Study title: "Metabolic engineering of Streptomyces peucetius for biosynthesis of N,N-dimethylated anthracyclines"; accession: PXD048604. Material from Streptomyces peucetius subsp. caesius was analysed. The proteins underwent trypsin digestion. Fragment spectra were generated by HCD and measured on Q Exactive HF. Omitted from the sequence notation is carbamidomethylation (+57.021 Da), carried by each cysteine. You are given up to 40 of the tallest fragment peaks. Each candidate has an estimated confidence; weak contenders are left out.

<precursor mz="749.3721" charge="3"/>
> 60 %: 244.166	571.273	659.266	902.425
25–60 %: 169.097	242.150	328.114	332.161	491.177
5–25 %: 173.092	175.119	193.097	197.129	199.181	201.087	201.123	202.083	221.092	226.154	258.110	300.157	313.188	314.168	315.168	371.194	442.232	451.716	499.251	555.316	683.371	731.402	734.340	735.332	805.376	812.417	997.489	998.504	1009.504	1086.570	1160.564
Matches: {"AAVAELQEQGYALPAYPDDPK": "99%"}
Molecular formula: C101H152N24O34
Calculated mass: 2245.0903 Da
Mass error: +1.9 ppm
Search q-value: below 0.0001
Labelled peaks: 169.10 int. PA, 173.09 int. AE-CO, 193.10 int. GY-CO, 201.09 int. AE, 221.09 int. GY, 226.15 y2-H2O, 242.15 b3, 244.17 y2, 258.11 int. QE, 300.16 int. VAE, 313.19 b4, 328.11 int. PDD, 332.16 int. PAY, 371.19 int. ELQ, 442.23 b5, 451.72 y8++, 491.18 int. YPDD, 499.25 y9-H2O++, 555.32 b6, 571.27 y5, 659.27 int. PAYPDD, 683.37 b7, 734.34 y6, 805.38 y7, 812.42 b8, 902.43 y8, 997.49 b10, 1160.56 b11